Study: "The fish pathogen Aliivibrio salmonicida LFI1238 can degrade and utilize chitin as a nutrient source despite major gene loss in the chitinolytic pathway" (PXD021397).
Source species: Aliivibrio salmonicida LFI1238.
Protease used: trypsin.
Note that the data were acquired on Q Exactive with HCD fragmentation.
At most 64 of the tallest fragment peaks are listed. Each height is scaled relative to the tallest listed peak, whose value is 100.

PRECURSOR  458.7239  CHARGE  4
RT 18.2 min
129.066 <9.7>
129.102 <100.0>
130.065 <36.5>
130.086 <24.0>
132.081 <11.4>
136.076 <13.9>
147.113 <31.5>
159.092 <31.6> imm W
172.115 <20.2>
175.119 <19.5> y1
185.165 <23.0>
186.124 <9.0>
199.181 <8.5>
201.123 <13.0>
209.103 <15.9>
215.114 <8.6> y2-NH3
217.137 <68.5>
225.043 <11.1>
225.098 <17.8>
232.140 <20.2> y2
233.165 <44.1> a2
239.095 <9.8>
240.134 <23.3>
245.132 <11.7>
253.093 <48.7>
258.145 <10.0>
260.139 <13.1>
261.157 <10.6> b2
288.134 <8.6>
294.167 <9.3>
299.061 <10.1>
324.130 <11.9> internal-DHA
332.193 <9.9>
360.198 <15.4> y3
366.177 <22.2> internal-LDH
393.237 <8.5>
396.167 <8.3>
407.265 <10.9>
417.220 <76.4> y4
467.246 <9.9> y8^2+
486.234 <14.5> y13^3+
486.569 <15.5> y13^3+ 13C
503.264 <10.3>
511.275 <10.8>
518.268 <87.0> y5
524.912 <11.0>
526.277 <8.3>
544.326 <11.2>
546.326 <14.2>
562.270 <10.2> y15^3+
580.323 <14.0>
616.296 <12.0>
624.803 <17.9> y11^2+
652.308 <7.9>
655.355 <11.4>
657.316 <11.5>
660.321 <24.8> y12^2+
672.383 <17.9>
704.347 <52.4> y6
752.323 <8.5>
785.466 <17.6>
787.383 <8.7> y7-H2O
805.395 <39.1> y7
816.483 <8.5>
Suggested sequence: FLDHAGEEKTWTGQGR
How sure: very high
Modified residues: none; Calculated monoisotopic mass: 1830.8649 Da; Mass error: +0.9 ppm; Bonds covered: 13 of 15; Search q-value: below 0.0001; Source protein: DNA-binding protein (VSAL_I2145, B6EIG2); Position in protein: 102-117; Protein's organism: Aliivibrio salmonicida; Observed mass: 1830.866 Da